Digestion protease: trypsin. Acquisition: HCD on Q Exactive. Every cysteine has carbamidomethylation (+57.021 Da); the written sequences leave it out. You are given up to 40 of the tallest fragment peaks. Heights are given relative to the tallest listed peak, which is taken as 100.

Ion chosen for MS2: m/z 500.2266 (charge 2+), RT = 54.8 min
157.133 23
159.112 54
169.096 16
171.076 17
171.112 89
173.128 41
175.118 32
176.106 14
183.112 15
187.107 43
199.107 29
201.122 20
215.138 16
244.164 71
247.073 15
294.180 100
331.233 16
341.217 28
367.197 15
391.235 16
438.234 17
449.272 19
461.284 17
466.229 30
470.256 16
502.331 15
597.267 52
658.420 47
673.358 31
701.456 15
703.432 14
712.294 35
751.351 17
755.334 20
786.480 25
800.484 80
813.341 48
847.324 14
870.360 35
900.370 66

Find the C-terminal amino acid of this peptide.
The residue is lysine (K).

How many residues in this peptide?
9 residues long.

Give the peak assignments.
294.180 y2 +FK
466.229 y4 +GD
597.267 y5 +M
712.294 y6 +D
813.341 y7 +T
900.370 y8 +S
187.107 b2 +VS
169.096 b2-18
159.112 a2

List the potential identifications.
1. VSTDMGDFK, 99%